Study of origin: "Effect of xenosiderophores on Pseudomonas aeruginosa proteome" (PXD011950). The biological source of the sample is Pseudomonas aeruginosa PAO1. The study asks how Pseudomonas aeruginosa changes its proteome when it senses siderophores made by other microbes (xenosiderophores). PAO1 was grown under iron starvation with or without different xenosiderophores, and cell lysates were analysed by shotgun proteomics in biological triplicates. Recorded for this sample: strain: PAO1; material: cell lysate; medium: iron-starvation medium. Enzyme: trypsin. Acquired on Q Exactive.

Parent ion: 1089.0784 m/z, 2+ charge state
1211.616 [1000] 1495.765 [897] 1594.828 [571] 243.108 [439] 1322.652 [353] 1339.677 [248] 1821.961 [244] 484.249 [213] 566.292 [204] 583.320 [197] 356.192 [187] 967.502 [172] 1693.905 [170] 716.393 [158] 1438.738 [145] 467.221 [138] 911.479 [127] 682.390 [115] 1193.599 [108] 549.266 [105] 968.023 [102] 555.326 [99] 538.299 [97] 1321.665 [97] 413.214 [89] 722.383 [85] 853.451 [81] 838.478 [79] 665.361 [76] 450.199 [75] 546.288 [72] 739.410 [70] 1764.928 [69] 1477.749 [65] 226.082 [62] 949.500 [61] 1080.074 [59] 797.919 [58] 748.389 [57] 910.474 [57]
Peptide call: NQIGAVVGVQPFGGHGLSGTGPK
P(correct): 99%
Could also be: none
Chemical formula: C96H153N29O29
Calculated mass: 2176.1389 Da
Intensity explained: 98%
Bonds covered: 14 of 22
Protein's organism: Pseudomonas aeruginosa
Observed mass: 2176.142 Da
Annotated peaks: 226.082 (b2-NH3), 243.108 (b2), 356.192 (b3), 413.214 (b4), 467.221 (b5-NH3), 484.249 (b5), 546.288 (y6), 549.266 (y12-NH3^2), 555.326 (a6), 566.292 (b6-NH3), 583.320 (b6), 665.361 (b7-NH3), 682.390 (b7), 716.393 (y8), 722.383 (b8-NH3), 739.410 (b8), 748.389 (y16^2), 797.919 (y17^2), 838.478 (b9), 853.451 (y9), 910.474 (y10), 911.479 (y20^2), 949.500 (b10-NH3), 967.502 (y11), 968.023 (y21^2), 1080.074 (precursor-H2O^2), 1193.599 (y13-H2O), 1211.616 (y13), 1321.665 (y14-H2O), 1322.652 (y14-NH3), 1339.677 (y14), 1438.738 (y15), 1477.749 (y16-H2O), 1495.765 (y16), 1594.828 (y17), 1693.905 (y18), 1764.928 (y19), 1821.961 (y20)